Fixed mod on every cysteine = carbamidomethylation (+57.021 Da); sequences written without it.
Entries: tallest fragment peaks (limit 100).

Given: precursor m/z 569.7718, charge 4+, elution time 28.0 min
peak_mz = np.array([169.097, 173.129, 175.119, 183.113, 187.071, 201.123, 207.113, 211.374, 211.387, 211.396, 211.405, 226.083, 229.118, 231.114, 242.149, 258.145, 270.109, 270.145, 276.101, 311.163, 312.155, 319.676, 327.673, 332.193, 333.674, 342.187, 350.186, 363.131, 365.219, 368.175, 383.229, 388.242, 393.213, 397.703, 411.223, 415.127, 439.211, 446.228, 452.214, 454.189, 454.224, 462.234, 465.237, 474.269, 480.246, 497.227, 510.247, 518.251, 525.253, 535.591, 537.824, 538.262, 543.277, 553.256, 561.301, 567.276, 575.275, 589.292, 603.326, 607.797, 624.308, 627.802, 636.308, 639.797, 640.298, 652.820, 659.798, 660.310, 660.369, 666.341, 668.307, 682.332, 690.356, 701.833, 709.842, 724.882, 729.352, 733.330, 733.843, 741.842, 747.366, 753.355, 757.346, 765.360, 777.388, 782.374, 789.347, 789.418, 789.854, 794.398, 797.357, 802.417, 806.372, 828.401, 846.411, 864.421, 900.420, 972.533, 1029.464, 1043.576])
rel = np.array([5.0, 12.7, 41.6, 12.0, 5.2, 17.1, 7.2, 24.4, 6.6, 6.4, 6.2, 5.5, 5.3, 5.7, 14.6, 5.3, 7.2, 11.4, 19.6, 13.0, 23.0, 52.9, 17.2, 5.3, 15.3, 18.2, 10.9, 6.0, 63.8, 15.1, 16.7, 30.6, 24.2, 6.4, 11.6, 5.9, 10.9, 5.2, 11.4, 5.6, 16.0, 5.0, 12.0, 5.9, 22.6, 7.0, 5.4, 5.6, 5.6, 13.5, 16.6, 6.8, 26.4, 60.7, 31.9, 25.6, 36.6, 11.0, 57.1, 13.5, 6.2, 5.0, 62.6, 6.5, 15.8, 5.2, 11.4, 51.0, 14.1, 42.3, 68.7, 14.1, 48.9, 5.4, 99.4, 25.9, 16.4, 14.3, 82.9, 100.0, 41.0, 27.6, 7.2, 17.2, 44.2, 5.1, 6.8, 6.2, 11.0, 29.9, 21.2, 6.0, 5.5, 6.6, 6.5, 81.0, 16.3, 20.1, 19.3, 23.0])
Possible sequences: {"VMHANIQFGENQVM(+15.99)ASDGRR": "confident, 99%"}
PTMs: oxidation on M14 | Chemical formula: C93H150N32O31S2 | Monoisotopic mass: 2275.0586 Da | Cleavages seen: 13 of 19 | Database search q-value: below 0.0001 | Source protein: VOC family protein (H16_B1645, Q0K0P4) | Residues: 53-72 | Organism: Cupriavidus necator
Peaks accounted for:
175.119: y1+
231.114: b2+
333.674: b6++
368.175: b3+
388.242: y3+
397.703: b7++
439.211: b4+
454.189: int(MHAN)
454.224: y8++
462.234: b8-H2O++
518.251: y9++
543.277: y10-CH4SO++
553.256: b5+
575.275: y10++
607.797: y11-CH4SO++
636.308: y12-CH4SO++
639.797: y11++
659.798: y12-NH3++
666.341: b6+
668.307: y12++
709.842: y13-CH4SO++
733.330: y13-NH3++
741.842: y13++
794.398: b7+
797.357: y14-NH3++

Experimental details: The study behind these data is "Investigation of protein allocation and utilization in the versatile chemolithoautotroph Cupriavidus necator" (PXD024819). Organism of origin: Cupriavidus necator H16. Sample conditions: strain: H16 (DSM 428); genome: GCA_000009285.2; material: whole cells; setting: chemostat steady state; medium: minimal medium, ammonium limitation (fructose carbon source); dilution rate: 0.20 per hour. Cleavage enzyme: trypsin. Fragmentation was carried out by HCD, with Q Exactive HF as the instrument.